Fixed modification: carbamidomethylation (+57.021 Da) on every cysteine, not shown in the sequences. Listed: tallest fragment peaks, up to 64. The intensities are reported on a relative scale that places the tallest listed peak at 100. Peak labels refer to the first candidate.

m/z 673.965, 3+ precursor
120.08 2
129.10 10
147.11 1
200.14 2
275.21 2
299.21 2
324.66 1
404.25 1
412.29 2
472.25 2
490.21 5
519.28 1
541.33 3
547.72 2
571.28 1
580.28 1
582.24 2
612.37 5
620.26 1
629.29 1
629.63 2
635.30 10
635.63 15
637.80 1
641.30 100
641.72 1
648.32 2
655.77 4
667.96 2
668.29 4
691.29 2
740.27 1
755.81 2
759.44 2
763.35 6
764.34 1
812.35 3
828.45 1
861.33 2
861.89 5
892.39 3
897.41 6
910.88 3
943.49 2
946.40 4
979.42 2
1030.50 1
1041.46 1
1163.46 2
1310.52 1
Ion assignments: 147.11 -> y1 | 275.21 -> y2 | 404.25 -> y3 | 519.28 -> y4 | 648.32 -> y5 | 324.66 -> y5++ | 763.35 -> y6 | 892.39 -> y7 | 979.42 -> y8 | 490.21 -> y8++ | 547.72 -> y9++ | 740.27 -> y12++ | 861.33 -> y14++ | 910.88 -> y15++ | 946.40 -> y16++ | 200.14 -> b2 | 299.21 -> b3 | 412.29 -> b4 | 541.33 -> b5 | 612.37 -> b6 | 759.44 -> b7 | 1041.46 -> b9 | 129.10 -> y1-H2O | 1163.46 -> y10-H3PO4 | 582.24 -> y10-H3PO4++ | 655.77 -> y11-H3PO4++ | 691.29 -> y12-H3PO4++ | 755.81 -> y13-H3PO4++ | 812.35 -> y14-H3PO4++ | 861.89 -> y15-H3PO4++ | 897.41 -> y16-H3PO4++ | 828.45 -> b8-H3PO4 | 943.49 -> b9-H3PO4 | 472.25 -> b9-H3PO4++ | 580.28 -> b11-H3PO4++ | 620.26 -> b11-H2O++ | 637.80 -> b12-H3PO4++ | 641.30 -> p-H3PO4+++ | 667.96 -> p-H2O+++ | 668.29 -> p-NH3+++ | 120.08 -> immonium F
Candidate: KAVLEAFS(+79.97)DSEDEDEKK
Posterior probability: 0.99
Calculated mass: 2018.8722 Da | From protein: Pre-mRNA-splicing factor cwf28 (cwf28, O43031) | Species: Schizosaccharomyces pombe

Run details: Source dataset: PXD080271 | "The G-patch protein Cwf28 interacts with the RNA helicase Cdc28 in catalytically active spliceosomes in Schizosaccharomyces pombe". The material is from Schizosaccharomyces pombe. Sample conditions: strain: h- cwf28-TAP::KanMX4; genotype: Cwf28 C-terminally TAP-tagged; material: tandem affinity purification eluate from cells; treatment: bait: Cwf28-TAP; medium: YE + 5S, 32 °C; extract: tandem affinity purification, tryptic digest. Digested with trypsin. Measured on LTQ Orbitrap Elite (HCD).